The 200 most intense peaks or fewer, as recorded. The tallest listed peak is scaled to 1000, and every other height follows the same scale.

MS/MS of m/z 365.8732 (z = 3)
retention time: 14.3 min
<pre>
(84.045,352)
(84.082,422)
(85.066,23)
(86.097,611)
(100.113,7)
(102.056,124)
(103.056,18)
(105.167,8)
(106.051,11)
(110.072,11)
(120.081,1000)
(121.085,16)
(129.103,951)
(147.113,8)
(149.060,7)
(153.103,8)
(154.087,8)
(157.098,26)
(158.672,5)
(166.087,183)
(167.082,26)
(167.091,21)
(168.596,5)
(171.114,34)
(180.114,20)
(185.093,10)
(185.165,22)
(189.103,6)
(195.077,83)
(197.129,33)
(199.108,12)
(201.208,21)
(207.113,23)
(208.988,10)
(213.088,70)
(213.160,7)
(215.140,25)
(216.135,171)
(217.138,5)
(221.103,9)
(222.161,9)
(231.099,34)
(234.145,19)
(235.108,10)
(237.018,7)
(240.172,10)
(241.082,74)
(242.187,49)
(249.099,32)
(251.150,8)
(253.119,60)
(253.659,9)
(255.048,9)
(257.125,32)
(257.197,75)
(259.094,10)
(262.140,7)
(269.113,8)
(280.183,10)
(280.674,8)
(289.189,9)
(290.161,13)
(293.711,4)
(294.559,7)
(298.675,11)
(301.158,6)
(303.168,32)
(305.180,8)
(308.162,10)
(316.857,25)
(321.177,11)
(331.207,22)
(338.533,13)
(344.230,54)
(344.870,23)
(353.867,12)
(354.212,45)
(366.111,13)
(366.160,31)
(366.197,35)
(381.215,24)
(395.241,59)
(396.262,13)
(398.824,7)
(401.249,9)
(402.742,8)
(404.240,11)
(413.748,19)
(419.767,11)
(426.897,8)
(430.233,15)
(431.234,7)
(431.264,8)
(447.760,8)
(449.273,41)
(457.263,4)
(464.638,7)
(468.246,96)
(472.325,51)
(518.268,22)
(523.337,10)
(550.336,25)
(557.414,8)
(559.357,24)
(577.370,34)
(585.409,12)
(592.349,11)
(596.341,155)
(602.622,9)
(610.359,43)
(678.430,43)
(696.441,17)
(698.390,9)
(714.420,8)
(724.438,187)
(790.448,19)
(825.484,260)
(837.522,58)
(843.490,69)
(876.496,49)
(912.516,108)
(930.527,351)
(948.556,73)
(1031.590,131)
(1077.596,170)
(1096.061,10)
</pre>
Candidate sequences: {"EEIKKSKSF": "99%"}
Modifications: none | Molecular formula: C49H82N12O16 | Calculated mass: 1094.5972 Da | Explained intensity: 64% | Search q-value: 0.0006 | Protein match: Protein diaphanous homolog 3 (DIAPH3, Q9NSV4) | Protein positions: 828-836 | Precursor neutral mass: 1094.598 Da
Fragment matches: 84.045 Imm-E-H2O, 84.082 Imm-K-NH3, 86.097 Imm-L/I, 102.056 a1, 120.081 Imm-F, 121.085 Imm-F isotope, 166.087 y1, 167.091 y1 isotope, 216.135 int KS, 217.138 int KS isotope, 231.099 a2, 235.108 y2-H2O, 241.082 b2-H2O, 242.187 int IK, 253.119 y2, 257.197 int KK, 259.094 b2, 290.161 y5-NH3^2, 298.675 y5^2, 303.168 int SKS, 344.230 int KKS, 354.212 y6-NH3^2, 381.215 y3, 431.264 int KSKS, 468.246 y4, 472.325 int KKSK, 596.341 y5, 610.359 b5-H2O, 724.438 y6, 825.484 b7-H2O, 837.522 y7, 843.490 b7, 912.516 b8-H2O, 930.527 b8, 948.556 y8-H2O

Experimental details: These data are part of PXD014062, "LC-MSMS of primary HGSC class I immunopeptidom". The sample was sourced from Homo sapiens. Experimental condition: material: ovarian tumor tissue; clinical group: high-grade serous ovarian carcinoma; extract: MHC class I immunoprecipitated peptides (W6/32). Take into account that no protease digestion was applied to these peptides. The peptides were measured on Q Exactive HF.